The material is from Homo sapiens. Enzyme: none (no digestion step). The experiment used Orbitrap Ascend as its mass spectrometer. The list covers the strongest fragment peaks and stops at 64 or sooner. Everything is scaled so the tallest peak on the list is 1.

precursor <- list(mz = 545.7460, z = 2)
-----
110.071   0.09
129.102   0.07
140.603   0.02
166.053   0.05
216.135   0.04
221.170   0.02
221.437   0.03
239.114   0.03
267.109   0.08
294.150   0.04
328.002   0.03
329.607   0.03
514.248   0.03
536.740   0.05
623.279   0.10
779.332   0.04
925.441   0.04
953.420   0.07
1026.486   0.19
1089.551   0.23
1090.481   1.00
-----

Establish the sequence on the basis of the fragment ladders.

The precursor m/z of 545.7460 at charge 2+ translates to a neutral mass of 1089.477 Da.

y ladder (C-terminus first), start = water + proton (19.018):
y1 166.053: +147.035 = M(+15.99)
y2 294.150: +128.097 = K
y 953.420: +659.270 = a gap of unknown composition
Beyond the last y ion, up to the whole peptide (MH+): 137.06 = H

The b-ion series, read from the N-terminus, with a start of 1.007 (one proton):
b2 267.109: +266.102 = a gap consistent with E + H
b 623.279: +356.170 = a gap of unknown composition
b 925.441: +302.162 = a gap of unknown composition
Going from the last b ion to the whole peptide (MH+ minus water): 147.03 = M(+15.99)

Given the precursor mass, the b ion at 267.109 and the y ion at 953.420 break bonds that are 129.04 apart: E
Given the precursor mass, the b ion at 623.279 and the y ion at 294.150 break bonds that are 174.06 apart: a gap consistent with A + C, or S + S

The steps fix HE<356.170><174.06>KM[Oxidation], where a mass stands for residues that they leave open.

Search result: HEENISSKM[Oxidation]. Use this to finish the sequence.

- ENI: calculated 356.170, observed 356.170
- SS: calculated 174.064, observed 174.06
Whole peptide: calculated 1089.476 Da, measured 1089.477.

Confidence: very high
Identified fragments: 1090.481 precursor+, 623.279 b5+, 110.071 immonium H, 267.109 b2+, 953.420 y8+, 166.053 y1+, 536.740 precursor-H2O++, 925.441 b8+, 294.150 y2+, 779.332 b7-H2O+, 239.114 a2+